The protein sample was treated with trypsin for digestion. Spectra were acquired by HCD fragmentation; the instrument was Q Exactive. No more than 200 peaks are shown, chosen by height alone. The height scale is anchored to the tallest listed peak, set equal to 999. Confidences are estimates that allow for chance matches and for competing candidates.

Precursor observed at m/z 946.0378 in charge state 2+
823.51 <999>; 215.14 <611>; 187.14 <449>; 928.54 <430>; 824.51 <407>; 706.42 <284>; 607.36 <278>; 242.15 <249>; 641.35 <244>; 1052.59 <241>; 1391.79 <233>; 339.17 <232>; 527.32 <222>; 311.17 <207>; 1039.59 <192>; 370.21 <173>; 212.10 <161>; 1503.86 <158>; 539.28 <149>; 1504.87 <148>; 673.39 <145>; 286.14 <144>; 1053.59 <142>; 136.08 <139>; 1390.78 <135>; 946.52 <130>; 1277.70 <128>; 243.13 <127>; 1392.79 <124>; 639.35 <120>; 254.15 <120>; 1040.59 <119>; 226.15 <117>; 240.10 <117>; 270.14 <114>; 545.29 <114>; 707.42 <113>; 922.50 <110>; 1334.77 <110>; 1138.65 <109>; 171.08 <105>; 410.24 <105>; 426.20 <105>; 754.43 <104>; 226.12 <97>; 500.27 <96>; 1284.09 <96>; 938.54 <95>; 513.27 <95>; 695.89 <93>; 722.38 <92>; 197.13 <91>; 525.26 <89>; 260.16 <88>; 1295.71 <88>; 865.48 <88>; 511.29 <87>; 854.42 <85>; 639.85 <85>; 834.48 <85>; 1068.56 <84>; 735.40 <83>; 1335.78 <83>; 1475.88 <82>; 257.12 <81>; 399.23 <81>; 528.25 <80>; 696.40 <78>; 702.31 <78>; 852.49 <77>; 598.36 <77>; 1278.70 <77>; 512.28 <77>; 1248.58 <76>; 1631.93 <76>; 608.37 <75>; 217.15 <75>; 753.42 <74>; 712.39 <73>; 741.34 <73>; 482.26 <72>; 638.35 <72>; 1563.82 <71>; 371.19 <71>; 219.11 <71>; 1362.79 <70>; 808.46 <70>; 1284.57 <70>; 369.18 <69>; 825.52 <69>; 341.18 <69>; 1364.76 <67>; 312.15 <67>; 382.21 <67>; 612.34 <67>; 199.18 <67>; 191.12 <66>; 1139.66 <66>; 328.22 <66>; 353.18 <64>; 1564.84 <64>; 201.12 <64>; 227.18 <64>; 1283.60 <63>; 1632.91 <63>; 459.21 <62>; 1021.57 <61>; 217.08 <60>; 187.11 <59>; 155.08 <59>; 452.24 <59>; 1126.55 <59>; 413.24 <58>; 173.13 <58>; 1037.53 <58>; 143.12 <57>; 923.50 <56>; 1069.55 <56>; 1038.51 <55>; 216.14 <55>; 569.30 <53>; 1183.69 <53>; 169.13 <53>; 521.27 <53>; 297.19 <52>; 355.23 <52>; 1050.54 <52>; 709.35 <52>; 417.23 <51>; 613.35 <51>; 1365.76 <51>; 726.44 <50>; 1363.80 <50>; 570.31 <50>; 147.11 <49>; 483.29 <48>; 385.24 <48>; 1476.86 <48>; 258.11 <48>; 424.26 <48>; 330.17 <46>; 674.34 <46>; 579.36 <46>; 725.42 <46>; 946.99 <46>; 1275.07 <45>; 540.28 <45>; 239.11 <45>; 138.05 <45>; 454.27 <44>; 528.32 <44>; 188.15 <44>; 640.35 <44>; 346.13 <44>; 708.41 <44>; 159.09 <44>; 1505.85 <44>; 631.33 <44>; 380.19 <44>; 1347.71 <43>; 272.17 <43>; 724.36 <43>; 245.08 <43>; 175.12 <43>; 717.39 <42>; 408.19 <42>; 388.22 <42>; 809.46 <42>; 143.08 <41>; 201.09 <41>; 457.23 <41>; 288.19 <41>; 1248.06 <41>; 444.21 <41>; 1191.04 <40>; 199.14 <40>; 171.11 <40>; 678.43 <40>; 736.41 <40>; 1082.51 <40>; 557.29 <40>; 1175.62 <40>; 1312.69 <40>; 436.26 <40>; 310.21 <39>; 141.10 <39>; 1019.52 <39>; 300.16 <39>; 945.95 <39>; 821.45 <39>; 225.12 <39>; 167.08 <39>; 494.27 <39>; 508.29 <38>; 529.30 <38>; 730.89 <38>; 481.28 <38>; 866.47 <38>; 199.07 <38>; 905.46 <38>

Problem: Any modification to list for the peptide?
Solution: The answer is no.

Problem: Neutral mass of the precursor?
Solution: By the relation M = (m/z − 1.00728) × 2, M is 1890.061 Da.

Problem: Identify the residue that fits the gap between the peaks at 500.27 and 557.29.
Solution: The residue matching the gap of 57.02 is glycine (G), residue mass 57.02.

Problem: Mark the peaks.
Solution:
217.15 → y2+
527.32 → y5+
598.36 → y6+
823.51 → y8+
938.54 → y9+
1039.59 → y10+
1138.65 → y11+
1334.77 → y13+
1391.79 → y14+
1563.82 → y16+
215.14 → b2+
328.22 → b3+
385.24 → b4+
500.27 → b5+
557.29 → b6+
753.42 → b8+
852.49 → b9+
1068.56 → b11+
1364.76 → b14+
199.14 → y2-H2O+
413.24 → y4-NH3+
1021.57 → y10-H2O+
511.29 → y10-H2O++
197.13 → b2-H2O+
310.21 → b3-H2O+
482.26 → b5-H2O+
539.28 → b6-H2O+
735.40 → b8-H2O+
834.48 → b9-H2O+
1050.54 → b11-H2O+
638.35 → b13-H2O++
1347.71 → b14-NH3+
187.14 → a2+
529.30 → a6+
725.42 → a8+
254.15 → GPV internal
286.14 → LGD internal
297.19 → PKA internal
311.17 → PNV internal
341.18 → DPK internal
369.18 → DGPV internal
382.21 → APNV internal
399.23 → LLGD internal
410.24 → PNVV internal
508.29 → PKAPN internal
607.36 → PKAPNV internal
188.15 → a2+ 13C
216.14 → b2+ 13C
528.32 → y5+ 13C
540.28 → b6-H2O+ 13C
736.41 → b8-H2O+ 13C
824.51 → y8+ 13C
825.52 → y8+ 13C2
1040.59 → y10+ 13C
1139.66 → y11+ 13C
1335.78 → y13+ 13C
1365.76 → b14+ 13C
1392.79 → y14+ 13C

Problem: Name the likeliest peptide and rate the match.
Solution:
1. TLLGDGPVVTDPKAPNVVV (90%)